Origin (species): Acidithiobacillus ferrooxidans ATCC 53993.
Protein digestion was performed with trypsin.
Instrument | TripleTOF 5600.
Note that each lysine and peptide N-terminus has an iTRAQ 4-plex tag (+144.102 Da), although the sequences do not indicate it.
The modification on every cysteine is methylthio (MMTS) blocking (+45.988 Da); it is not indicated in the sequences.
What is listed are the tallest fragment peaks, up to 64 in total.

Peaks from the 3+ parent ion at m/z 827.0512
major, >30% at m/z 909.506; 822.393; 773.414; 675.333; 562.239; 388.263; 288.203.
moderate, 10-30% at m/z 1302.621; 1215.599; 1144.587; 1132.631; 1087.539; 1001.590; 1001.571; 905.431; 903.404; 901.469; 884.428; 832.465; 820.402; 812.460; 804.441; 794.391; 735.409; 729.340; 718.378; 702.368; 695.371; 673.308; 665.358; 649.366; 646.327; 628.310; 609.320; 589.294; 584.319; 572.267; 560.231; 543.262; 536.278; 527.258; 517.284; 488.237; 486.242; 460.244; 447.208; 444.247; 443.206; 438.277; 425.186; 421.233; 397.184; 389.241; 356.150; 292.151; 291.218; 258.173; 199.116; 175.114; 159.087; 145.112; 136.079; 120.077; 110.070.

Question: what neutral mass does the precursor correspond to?
2478.132 Da, the result of (m/z minus 1.00728) times 3.

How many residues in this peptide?
21 residues in total.

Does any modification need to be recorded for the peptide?
No reportable modification.

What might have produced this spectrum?
1) GMNDIFPEESAGWQALEGDLR: 99%

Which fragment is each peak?
y2 at 288.203 | y4 at 460.244 | y5 at 589.294 | y6 at 702.368 | y7 at 773.414 | y8 at 901.469 | y9 at 1087.539 | y10 at 1144.587 | y11 at 1215.599 | y12 at 1302.621 | b3 at 447.208 | b4 at 562.239 | b5 at 675.333 | b6 at 822.393 | y5-NH3 at 572.267 | y15-H2O 2+ at 820.402 | a6 at 794.391

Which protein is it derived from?
Histidine--tRNA ligase (hisS, A0A2W1JZY1), residues 11 to 31.

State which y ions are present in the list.
y2, y4, y5, y6, y7, y8, y9, y10, y11 and y12.